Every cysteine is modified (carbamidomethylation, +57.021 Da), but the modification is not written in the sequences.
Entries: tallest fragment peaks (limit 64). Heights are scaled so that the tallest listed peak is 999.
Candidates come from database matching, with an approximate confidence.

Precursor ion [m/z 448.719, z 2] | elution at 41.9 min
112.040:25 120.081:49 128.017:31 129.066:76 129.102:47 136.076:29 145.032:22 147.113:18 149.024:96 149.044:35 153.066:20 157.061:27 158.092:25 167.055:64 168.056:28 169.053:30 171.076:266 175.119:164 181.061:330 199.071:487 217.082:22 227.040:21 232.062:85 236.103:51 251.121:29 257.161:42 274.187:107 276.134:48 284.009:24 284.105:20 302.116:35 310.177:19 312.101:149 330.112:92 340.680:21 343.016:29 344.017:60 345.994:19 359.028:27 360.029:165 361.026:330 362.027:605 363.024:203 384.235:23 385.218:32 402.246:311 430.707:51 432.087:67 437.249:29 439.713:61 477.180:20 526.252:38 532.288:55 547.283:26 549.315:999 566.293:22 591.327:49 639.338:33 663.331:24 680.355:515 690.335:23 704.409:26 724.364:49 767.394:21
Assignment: (ac)-SSMFQVR
Confidence in the match: 99%
Modifications: acetylation on the N-terminus; Elemental formula: C38H61N11O12S; Protein match: Platelet glycoprotein 4 (CD36, P16671); Organism: Homo sapiens; Neutral mass: 895.423 Da; Order not shown by the fragments: none
Annotated peaks:
120.08,imm(F)
158.09,y(1)-NH3
175.12,y(1)
199.07,b(2)-H2O
217.08,b(2)
257.16,y(2)-NH3
274.19,y(2)
276.13,internal FQ
330.11,b(3)-H2O
340.68,y(5)++
384.24,y(3)-H2O
385.22,y(3)-NH3
402.25,y(3)
439.71,p-H2O++
477.18,b(4)-H2O
532.29,y(4)-NH3
549.32,y(4)
663.33,y(5)-NH3
680.36,y(5)
767.39,y(6)

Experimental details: The sample comes from Homo sapiens. Digestion: trypsin. Method used for fragmentation: HCD.